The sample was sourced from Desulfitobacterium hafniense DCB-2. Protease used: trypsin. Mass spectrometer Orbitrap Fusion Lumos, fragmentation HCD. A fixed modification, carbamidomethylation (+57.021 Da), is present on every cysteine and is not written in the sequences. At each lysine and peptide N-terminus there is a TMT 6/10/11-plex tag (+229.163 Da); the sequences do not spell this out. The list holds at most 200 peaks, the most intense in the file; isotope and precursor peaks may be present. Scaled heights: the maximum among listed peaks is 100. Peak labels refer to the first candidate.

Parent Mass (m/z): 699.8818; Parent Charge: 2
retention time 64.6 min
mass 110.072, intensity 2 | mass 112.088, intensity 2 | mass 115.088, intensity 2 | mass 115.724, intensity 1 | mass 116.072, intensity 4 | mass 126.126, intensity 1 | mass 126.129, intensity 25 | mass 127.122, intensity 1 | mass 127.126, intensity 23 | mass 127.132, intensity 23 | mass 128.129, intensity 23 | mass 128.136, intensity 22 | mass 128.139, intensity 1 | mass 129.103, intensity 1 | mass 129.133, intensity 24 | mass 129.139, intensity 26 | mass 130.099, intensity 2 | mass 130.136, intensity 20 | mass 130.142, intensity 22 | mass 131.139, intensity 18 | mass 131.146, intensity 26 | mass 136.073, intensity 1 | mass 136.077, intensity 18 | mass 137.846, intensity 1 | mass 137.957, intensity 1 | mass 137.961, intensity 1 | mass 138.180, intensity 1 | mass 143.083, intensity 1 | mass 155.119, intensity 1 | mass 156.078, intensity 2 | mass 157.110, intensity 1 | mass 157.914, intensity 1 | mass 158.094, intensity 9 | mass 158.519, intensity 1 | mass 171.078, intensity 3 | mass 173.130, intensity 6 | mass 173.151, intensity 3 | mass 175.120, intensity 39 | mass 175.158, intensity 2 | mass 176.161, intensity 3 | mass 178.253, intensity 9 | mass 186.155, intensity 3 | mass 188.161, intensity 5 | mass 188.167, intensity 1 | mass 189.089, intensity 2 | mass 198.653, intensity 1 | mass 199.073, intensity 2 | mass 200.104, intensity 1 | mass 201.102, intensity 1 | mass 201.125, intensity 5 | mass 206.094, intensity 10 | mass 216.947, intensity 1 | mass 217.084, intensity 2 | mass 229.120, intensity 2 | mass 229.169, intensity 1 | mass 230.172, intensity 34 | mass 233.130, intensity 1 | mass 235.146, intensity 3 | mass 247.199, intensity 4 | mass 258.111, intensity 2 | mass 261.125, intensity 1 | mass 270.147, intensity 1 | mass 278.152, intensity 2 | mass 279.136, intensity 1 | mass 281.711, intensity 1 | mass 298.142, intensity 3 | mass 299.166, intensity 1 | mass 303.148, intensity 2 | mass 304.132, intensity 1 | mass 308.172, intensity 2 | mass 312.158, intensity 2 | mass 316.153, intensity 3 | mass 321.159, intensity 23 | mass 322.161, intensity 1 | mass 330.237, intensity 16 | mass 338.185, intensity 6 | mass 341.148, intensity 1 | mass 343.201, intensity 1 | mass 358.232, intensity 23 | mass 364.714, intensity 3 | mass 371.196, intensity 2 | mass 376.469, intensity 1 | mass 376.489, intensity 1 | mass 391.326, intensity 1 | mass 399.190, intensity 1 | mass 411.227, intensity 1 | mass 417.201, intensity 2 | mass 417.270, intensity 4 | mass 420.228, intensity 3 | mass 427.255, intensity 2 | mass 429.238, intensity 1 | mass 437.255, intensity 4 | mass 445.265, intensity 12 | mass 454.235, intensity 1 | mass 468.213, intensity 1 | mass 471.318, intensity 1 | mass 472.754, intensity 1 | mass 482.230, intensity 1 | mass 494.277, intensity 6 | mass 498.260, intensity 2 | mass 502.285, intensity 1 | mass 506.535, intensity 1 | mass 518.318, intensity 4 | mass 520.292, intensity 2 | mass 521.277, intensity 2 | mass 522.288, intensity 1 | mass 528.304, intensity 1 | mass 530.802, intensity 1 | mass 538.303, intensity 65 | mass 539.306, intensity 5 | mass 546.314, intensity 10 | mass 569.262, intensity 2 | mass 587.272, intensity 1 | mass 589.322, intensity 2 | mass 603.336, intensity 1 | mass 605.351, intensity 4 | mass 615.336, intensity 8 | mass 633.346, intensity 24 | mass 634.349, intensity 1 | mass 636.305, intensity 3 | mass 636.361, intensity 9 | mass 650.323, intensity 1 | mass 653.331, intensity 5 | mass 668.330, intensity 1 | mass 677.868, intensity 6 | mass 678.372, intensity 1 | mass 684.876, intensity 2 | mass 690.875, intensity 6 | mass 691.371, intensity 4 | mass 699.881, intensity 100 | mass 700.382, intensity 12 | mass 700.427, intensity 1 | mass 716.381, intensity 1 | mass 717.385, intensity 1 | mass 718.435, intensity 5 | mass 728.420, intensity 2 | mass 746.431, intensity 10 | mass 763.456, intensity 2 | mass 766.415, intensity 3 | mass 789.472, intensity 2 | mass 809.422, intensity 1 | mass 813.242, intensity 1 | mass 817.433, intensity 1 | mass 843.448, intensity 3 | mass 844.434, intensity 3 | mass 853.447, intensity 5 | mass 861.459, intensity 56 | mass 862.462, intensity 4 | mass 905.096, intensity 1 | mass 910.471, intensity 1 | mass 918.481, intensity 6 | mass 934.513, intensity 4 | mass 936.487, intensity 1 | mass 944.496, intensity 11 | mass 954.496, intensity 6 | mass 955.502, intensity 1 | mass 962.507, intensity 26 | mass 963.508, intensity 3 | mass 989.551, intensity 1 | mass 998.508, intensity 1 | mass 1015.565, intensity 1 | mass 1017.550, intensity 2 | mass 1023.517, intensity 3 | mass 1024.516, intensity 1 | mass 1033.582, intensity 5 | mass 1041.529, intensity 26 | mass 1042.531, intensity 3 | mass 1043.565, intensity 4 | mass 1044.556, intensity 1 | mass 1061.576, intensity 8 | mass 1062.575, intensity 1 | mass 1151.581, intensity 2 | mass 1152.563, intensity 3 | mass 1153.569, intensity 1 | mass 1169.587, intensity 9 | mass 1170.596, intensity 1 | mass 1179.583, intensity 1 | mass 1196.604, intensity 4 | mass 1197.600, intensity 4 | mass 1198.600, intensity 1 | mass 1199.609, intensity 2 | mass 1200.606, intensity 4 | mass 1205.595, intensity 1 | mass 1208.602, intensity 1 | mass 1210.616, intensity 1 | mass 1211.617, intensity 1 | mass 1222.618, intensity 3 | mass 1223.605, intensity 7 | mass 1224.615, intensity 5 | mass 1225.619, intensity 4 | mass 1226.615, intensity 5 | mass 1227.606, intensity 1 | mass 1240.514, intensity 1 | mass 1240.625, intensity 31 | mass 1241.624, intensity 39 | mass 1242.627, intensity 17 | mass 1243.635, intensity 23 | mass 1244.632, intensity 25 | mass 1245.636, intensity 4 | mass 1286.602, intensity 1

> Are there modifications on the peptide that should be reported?
None.

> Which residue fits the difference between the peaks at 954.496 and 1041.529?
Between the peaks lies a gap of 87.033, matching serine (S), for which the residue mass is 87.032.

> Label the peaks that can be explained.
175.120 (y1), 338.185 (y2), 437.255 (y3), 538.303 (y4), 653.331 (y5), 766.415 (y6), 853.447 (y7), 954.496 (y8), 1041.529 (y9), 358.232 (b1), 445.265 (b2), 546.314 (b3), 633.346 (b4), 746.431 (b5), 861.459 (b6), 962.507 (b7), 1061.576 (b8), 157.110 (y1-H2O), 158.094 (y1-NH3), 321.159 (y2-NH3), 420.228 (y3-NH3), 520.292 (y4-H2O), 521.277 (y4-NH3), 636.305 (y5-NH3), 936.487 (y8-H2O), 1023.517 (y9-H2O), 427.255 (b2-H2O), 528.304 (b3-H2O), 615.336 (b4-H2O), 728.420 (b5-H2O), 843.448 (b6-H2O), 844.434 (b6-NH3), 944.496 (b7-H2O), 1043.565 (b8-H2O), 1044.556 (b8-NH3), 330.237 (a1), 417.270 (a2), 518.318 (a3), 605.351 (a4), 718.435 (a5), 934.513 (a7), 1033.582 (a8), 690.875 (prec-H2O++), 699.881 (prec++), 171.078 (int(ST-H2O)), 173.130 (int(SI-CO)), 189.089 (int(ST)), 199.073 (int(DT-H2O)), 201.125 (int(SI)), 217.084 (int(DT)), 229.120 (int(ID)), 298.142 (int(SID-H2O)), 316.153 (int(SID)), 417.201 (int(TSID)), 429.238 (int(IDTV)), 112.088 (Imm-R-NH3), 136.077 (Imm-Y), 230.172 (tag ion), 126.126 (tag reporter), 126.129 (tag reporter), 127.122 (tag reporter), 127.126 (tag reporter), 127.132 (tag reporter), 128.129 (tag reporter), 128.136 (tag reporter), 128.139 (tag reporter), 129.133 (tag reporter), 129.139 (tag reporter), 130.136 (tag reporter), 130.142 (tag reporter), 131.139 (tag reporter), 131.146 (tag reporter), 322.161 (y2-NH3 13C), 539.306 (y4 13C), 634.349 (b4 13C), 691.371 (prec-H2O++ 13C), 700.382 (prec++ 13C), 862.462 (b6 13C), 955.502 (y8 13C), 963.508 (b7 13C), 1024.516 (y9-H2O 13C), 1042.531 (y9 13C), 1062.575 (b8 13C)

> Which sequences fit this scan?
QSTSIDTVYR 0.99

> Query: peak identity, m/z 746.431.
The peak at m/z 746.431 is b5: the first 5 residues (QSTSI), charge 1+.

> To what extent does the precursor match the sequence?
The calculated m/z is 699.8750, so the error is +9.8 ppm.

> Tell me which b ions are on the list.
b1, b2, b3, b4, b5, b6, b7 and b8.

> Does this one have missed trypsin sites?
None.